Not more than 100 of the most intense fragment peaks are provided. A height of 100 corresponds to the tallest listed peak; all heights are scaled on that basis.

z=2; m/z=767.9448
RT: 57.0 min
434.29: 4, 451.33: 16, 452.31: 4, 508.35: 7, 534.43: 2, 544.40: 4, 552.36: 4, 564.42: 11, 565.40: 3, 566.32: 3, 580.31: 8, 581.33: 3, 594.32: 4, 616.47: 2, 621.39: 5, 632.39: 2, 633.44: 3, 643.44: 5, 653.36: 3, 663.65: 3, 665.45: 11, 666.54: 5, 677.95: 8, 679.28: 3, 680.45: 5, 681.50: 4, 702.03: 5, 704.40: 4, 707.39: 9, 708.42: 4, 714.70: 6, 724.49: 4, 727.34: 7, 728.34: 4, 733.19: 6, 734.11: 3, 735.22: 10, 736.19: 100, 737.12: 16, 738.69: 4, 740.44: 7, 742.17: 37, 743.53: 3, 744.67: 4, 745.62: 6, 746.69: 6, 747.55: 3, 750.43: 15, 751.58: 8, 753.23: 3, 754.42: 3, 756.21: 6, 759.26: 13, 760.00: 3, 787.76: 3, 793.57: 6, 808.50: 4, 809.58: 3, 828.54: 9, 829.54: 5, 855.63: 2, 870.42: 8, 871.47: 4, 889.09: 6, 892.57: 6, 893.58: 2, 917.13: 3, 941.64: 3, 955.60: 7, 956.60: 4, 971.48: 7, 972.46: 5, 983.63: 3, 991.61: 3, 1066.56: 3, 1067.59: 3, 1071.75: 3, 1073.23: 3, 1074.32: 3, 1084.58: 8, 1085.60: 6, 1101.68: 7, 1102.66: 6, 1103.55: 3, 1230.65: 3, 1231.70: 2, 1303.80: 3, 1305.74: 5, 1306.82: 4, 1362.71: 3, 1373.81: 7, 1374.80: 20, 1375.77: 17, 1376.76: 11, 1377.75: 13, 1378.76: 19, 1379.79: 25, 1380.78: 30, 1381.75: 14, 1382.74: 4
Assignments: 451.33 [y1 +K(tmtpro)]; 564.42 [y2 +L]; 665.45 [y3 +T]; 828.54 [y4 +Y]; 941.64 [y5 +L]; 1101.68 [y6 +C(cam)]; 594.32 [b2 +(tmtpro)-EC(cam)]; 707.39 [b3 +L]; 870.42 [b4 +Y]; 971.48 [b5 +T]; 1066.56 [b6-H2O]; 759.26 [precursor-H2O(2+)]; 452.31 [y1 M+1]; 565.40 [y2 M+1]; 666.54 [y3 M+1]; 708.42 [b3 M+1]; 829.54 [y4 M+1]; 871.47 [b4 M+1]; 972.46 [b5 M+1]; 1102.66 [y6 M+1]
Call: (tmtpro)-EC(cam)LYTLK(tmtpro)
How sure: fairly confident
Elemental formula: C57[13C]14H117N11[15N]4O19S
Theoretical neutral mass: 1533.8722 Da
Precursor error: +1.9 ppm
Share of listed intensity explained: 18%
Cleavages seen: 6 of 6
Protein: MAP kinase-activating death domain protein (MADD, Q8WXG6)
Location: 191-197
Stretches of unproven order: none

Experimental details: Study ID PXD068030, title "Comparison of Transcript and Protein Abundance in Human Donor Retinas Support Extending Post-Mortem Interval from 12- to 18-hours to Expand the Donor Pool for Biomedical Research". Derived from Homo sapiens. Recorded for this sample: material: retina (macular punch inferior to fovea); mixed in multiplex: post-mortem interval 12 h and 18 h, 7 donors; fraction: high pH fraction 30% acetonitrile. The protease here was trypsin. MS/MS on Orbitrap Eclipse, fragmentation by CID. Fragments were measured at unit resolution, so match them within 0.5 m/z.